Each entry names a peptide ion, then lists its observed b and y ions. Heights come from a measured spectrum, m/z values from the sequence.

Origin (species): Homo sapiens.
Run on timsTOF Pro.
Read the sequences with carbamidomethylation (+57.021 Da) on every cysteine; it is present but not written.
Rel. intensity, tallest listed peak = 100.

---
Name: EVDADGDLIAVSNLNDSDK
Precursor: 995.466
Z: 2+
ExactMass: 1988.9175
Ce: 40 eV
masses: [464.1987, 578.2416, 587.2308, 691.3257, 702.2577, 805.3687, 815.3417, 892.4006, 928.4258, 991.4691, 999.4630, 1062.5062, 1098.5314, 1175.5902, 1288.6743]
heights: [53, 20, 28, 62, 46, 100, 62, 55, 23, 67, 62, 31, 43, 41, 66]
label: ["y4", "y5", "b6", "y6", "b7", "y7", "b8", "y8", "b9", "y9", "b10", "y10", "b11", "y11", "y12"]

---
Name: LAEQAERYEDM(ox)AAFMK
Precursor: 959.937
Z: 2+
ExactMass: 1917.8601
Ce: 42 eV
masses: [425.2217, 496.2588, 714.3314, 1090.5164, 1205.5433]
heights: [100, 71, 93, 63, 56]
label: ["y3", "y4", "y6", "b9", "b10"]

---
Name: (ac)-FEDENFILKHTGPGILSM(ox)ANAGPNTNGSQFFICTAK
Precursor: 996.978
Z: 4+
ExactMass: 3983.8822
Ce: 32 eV
masses: [319.1976, 479.2282, 551.2735, 592.3123, 739.3807, 821.3881, 824.3098, 1044.5089, 1101.5398, 1172.5675, 1201.0782, 1306.6261]
heights: [49, 46, 56, 25, 18, 100, 45, 25, 28, 26, 46, 27]
label: ["y3", "y4", "y9++", "y5", "y6", "y15++", "b6", "b18++", "y9", "b21++", "b22++", "b24++"]